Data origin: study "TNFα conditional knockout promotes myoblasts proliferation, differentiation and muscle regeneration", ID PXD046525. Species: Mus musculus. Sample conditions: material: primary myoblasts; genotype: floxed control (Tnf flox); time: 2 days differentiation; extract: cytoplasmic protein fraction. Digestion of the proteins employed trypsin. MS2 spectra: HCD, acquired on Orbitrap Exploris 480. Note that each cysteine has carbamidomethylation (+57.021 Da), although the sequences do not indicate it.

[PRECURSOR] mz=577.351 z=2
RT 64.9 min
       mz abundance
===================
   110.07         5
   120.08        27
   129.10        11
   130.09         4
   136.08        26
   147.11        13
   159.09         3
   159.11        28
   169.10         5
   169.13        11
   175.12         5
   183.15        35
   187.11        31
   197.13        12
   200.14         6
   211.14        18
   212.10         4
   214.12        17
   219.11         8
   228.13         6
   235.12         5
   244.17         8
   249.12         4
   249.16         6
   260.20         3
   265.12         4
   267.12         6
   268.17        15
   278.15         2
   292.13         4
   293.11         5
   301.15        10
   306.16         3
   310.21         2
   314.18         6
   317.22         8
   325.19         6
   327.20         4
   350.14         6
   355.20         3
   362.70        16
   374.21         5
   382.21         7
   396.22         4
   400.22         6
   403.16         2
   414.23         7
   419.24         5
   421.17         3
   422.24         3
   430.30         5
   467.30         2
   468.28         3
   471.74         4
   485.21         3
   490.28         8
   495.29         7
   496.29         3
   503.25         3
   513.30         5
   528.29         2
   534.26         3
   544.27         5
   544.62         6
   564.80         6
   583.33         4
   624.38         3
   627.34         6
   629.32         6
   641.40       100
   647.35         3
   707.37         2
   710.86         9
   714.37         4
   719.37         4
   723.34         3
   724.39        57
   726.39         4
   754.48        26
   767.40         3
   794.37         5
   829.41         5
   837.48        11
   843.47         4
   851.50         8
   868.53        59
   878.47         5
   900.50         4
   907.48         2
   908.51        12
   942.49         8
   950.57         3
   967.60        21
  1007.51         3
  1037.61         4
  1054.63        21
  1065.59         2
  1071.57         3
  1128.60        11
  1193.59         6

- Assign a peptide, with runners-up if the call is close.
  1. VSVNLPNIGIK: very strong, 99%

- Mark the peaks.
  129.10: y1-H2O, 130.09: y1-NH3, 147.11: y1, 159.11: a2, 169.10: b2-H2O, 183.15: int. LP-CO, 187.11: b2, 200.14: int. NL-CO, 211.14: int. LP, 212.10: int. PN, 214.12: int. VN, 228.13: int. NL, 260.20: y2, 268.17: b3-H2O, 301.15: int. SVN, 317.22: y3, 325.19: int. NLP, 327.20: int. VNL, 382.21: b4-H2O, 400.22: b4, 414.23: int. SVNL, 430.30: y4, 495.29: b5-H2O, 513.30: b5, 624.38: y6-NH3, 641.40: y6, 707.37: b7-NH3, 724.39: b7, 754.48: y7, 837.48: b8, 851.50: y8-NH3, 868.53: y8, 950.57: y9-NH3, 967.60: y9, 1054.63: y10

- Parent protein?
  Mevalonate kinase (Mvk, Q9R008), residues 49 to 59.

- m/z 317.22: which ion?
  Assignment for m/z 317.22: y3, i.e. the last 3 residues (GIK), charge 1+.

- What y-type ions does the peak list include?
  y1, y2, y3, y4, y6, y7, y8, y9 and y10.